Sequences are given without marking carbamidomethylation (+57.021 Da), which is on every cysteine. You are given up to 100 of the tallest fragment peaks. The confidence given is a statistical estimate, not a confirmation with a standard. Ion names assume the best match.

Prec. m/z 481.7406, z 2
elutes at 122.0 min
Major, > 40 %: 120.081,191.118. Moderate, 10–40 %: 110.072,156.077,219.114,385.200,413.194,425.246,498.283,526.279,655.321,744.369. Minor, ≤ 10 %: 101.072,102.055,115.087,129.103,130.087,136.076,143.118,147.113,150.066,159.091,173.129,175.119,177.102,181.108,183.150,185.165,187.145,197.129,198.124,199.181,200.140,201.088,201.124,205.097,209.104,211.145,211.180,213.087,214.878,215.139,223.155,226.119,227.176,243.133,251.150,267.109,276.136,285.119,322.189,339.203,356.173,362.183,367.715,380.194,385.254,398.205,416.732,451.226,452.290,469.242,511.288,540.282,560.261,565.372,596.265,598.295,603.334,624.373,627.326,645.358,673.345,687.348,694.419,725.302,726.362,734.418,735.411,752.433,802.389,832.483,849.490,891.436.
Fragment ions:
m/z 102.055: imm(E)
m/z 110.072: imm(H)
m/z 120.081: imm(F)
m/z 177.102: internal-FG-CO
m/z 181.108: internal-AH-CO
m/z 191.118: a_2
m/z 201.088: y_2-H2O
m/z 205.097: internal-FG
m/z 209.104: internal-AH
m/z 215.139: internal-LE-CO
m/z 219.114: b_2
m/z 223.155: internal-HL-CO
m/z 226.119: y_4-H2O 2+
m/z 243.133: internal-LE
m/z 251.150: internal-HL
m/z 276.136: b_3
m/z 322.189: internal-AHL
m/z 356.173: internal-FAH
m/z 362.183: internal-HLE-H2O
m/z 380.194: internal-HLE
m/z 413.194: internal-GFAH
m/z 451.226: y_4-H2O
m/z 469.242: y_4
m/z 540.282: y_5
m/z 687.348: y_6
m/z 891.436: y_8
Candidate: AFGFAHLEA
Estimated probability: 0.90
Mods: none | Theoretical neutral mass: 961.4658 Da | Backbone bonds with an ion: 5 of 8 | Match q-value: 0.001 | Source protein: ubiquitinyl hydrolase 1 (OTUB1, A0A8V0X5G9) | Location: 166-174 | Neutral mass: 961.467 Da

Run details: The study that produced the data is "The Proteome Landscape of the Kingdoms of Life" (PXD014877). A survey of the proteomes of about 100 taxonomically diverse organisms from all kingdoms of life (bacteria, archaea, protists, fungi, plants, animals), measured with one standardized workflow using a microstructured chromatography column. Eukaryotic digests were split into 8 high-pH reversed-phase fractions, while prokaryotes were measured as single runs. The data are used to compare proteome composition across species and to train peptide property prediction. Experimental condition: organism: Gallus gallus; fraction: high-pH fraction 7. Proteins were proteolysed with trypsin. Instrument = Q Exactive; fragmentation = HCD.